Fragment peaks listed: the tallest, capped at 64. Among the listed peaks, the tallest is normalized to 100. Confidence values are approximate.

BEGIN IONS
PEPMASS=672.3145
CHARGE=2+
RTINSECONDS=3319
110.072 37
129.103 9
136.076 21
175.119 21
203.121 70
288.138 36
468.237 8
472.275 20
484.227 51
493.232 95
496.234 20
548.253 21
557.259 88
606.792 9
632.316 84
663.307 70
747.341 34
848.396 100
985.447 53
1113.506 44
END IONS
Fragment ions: {"y1": 175.119, "y5": 632.316, "y6": 747.341, "y7": 848.396, "y8": 985.447, "y8++": 493.232, "y10": 1113.506, "y10++": 557.259, "y11++": 606.792, "b3": 288.138, "b5": 496.234, "y8-H2O++": 484.227, "y10-H2O++": 548.253, "a2": 203.121, "a5": 468.237, "prec-H2O++": 663.307, "imm. H": 110.072}
Best hit: MVGAHTDSPC[Carbamidomethyl]LR - 0.99
Modifications: carbamidomethylation on C10
Elemental formula: C54H90N18O18S2
Error: +1.7 ppm
Share of listed intensity explained: 94%
Bonds covered: 8 of 11
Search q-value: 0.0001
Species: Pseudomonas putida
Precursor neutral mass: 1342.614 Da

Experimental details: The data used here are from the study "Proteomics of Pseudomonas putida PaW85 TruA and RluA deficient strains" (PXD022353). This one is from Pseudomonas putida KT2440. Experimental condition: strain: PaW85 (KT2440 isogenic); material: whole cells; genotype: wild type; medium: M9 glucose + casamino acids; time: mid-log phase. The protease used was trypsin. The experiment used LTQ Orbitrap XL as its mass spectrometer.